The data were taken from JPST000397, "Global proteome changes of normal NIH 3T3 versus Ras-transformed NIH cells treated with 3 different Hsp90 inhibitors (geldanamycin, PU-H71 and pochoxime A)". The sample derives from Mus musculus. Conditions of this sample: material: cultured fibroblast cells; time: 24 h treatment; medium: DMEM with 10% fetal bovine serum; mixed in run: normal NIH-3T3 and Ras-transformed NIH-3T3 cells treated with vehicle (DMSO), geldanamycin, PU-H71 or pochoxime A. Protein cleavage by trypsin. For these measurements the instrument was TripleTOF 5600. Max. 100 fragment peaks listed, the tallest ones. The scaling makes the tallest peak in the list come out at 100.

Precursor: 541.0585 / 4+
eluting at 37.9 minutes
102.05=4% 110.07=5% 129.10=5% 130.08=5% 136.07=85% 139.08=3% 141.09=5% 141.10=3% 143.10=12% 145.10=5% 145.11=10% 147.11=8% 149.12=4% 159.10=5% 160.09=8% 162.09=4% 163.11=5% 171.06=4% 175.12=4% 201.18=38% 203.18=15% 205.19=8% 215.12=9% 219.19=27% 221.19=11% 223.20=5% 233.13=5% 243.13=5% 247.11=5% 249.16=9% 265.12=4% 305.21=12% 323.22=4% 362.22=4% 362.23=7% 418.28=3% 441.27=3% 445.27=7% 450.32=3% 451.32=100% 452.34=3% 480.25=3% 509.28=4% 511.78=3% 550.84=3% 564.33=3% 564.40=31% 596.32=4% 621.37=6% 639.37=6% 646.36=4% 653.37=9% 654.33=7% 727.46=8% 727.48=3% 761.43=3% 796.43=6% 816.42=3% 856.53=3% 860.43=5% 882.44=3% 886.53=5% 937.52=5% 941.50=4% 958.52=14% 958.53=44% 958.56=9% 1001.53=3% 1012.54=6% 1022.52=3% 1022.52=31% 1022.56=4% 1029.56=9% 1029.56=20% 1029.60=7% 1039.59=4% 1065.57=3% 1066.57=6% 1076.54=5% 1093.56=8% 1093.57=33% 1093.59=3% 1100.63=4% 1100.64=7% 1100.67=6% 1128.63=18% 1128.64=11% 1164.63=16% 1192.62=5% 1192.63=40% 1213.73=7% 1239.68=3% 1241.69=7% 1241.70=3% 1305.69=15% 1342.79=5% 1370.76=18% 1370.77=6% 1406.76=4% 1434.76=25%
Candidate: [iTRAQ8plex]-GM[Oxidation]LREDAVLEYLK[iTRAQ8plex], near certain
Chemical formula: C82[13C]14H161N23[15N]2O28S; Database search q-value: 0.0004; From protein: Moesin (Msn, P26041); Location: 181-193
Fragment assignments:
451.32 → y1
564.40 → y2
727.46 → y3
362.23 → b1
509.28 → b2
1022.52 → b6
1093.56 → b7
1192.63 → b8
1305.69 → b9
1434.76 → b10
761.43 → b4-17
958.53 → b6-64
1029.56 → b7-64
1076.54 → b7-17
1128.63 → b8-64
1370.76 → b10-64
1164.63 → a8
1406.76 → a10
102.05 → Imm-E
136.07 → Imm-Y
305.21 → intact tag